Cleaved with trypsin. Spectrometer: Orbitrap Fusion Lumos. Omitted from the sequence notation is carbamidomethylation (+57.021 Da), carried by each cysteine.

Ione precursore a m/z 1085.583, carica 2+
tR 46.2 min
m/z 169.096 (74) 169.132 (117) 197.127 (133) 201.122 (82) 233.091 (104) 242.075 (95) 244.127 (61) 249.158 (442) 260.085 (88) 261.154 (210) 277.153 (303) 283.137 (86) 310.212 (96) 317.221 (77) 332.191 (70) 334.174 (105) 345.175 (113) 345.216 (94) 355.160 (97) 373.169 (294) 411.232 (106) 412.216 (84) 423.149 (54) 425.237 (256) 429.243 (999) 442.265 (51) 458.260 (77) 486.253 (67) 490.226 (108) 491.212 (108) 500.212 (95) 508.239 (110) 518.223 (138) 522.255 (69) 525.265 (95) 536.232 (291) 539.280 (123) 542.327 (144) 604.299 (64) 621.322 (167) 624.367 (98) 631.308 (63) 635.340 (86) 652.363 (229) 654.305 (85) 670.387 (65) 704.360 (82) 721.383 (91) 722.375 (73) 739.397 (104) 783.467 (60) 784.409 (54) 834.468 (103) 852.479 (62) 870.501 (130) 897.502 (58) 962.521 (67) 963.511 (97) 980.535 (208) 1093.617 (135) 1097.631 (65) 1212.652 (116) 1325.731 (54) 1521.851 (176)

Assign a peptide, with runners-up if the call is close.
YLGSDIPVLDNLSLQIPANK
Estimated probability: 0.99

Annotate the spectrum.
internal PA: 169.096
internal PV-CO: 169.132
internal PV: 197.127
internal LS: 201.122
internal GSD-H2O: 242.075
y2-NH3: 244.127
a2: 249.158
internal GSD: 260.085
y2: 261.154
b2: 277.153
internal PAN: 283.137
internal IPV: 310.212
y3: 332.191
b3: 334.174
internal LGSD: 373.169
y4-H2O: 411.232
y4-NH3: 412.216
internal DIPV: 425.237
y4: 429.243
internal LSLQ: 442.265
a5: 508.239
b5-H2O: 518.223
b5: 536.232
internal PVLDN: 539.280
y5: 542.327
b6-H2O: 631.308
internal PVLDNL: 652.363
y6: 670.387
y7: 783.467
y8: 870.501
y10: 1097.631
y11: 1212.652
y12: 1325.731
y14: 1521.851

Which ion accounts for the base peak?
The peak at m/z 429.243 is y4: the last 4 residues (PANK), charge 1+.

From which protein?
Bacteriocin-processing peptidase ABC transporter related (Fjoh_1296, A5FKD4), residues 498 to 517.

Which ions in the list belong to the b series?
b2, b3 and b5.